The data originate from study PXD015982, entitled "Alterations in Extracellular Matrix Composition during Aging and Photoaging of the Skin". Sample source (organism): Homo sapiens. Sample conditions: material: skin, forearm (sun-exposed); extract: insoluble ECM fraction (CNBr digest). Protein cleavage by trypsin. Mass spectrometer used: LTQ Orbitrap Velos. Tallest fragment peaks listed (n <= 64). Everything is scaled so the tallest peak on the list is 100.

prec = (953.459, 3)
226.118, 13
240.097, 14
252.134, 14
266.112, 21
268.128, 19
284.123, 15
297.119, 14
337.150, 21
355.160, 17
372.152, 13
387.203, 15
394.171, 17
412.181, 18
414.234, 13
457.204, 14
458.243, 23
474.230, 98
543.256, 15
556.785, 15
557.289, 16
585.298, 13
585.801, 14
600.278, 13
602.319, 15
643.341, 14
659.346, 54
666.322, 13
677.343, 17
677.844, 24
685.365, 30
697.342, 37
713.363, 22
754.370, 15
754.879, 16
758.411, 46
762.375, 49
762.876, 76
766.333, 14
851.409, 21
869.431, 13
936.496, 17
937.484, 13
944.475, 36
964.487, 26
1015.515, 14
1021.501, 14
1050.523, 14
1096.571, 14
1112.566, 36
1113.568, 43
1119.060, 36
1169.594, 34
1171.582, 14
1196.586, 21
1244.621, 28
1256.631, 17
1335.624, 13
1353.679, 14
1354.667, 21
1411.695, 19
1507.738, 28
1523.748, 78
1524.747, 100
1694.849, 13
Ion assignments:
- y16 isotope, 1524.747
- y4, 474.230
- y16, 1523.748
- y16(2+) isotope, 762.876
- y6, 659.346
- y16(2+), 762.375
- y7, 758.411
- y11 isotope, 1113.568
- y15-NH3(2+), 697.342
- y11, 1112.566
- y9, 944.475
- y12, 1169.594
- y14(2+) isotope, 677.844
- internal GPP[Oxidation], 268.128
- internal EQGP, 412.181
- y14(2+), 677.343
- internal P[Oxidation]GPS, 355.160
- y13, 1256.631
- y11(2+) isotope, 557.289
- y5, 602.319
- y11(2+), 556.785
- y14, 1353.679
- internal GPP, 252.134
- b3-H2O, 297.119
- y12(2+) isotope, 585.801
- y4-NH3, 457.204
- y10, 1015.515
- b4, 372.152
- internal EVGK, 414.234
- y12(2+), 585.298
- y8-H2O, 869.431
- internal GPA, 226.118
- b14, 1335.624
Candidate: GEQGPP[Oxidation]GPPGFQGLP[Oxidation]GPSGPAGEVGKP[Oxidation]GER
Confidence: 20%
Competing matches: GEQGPPGPP[Oxidation]GFQGLP[Oxidation]GPSGPAGEVGKP[Oxidation]GER, 20%
The doubt is over which residue is modified.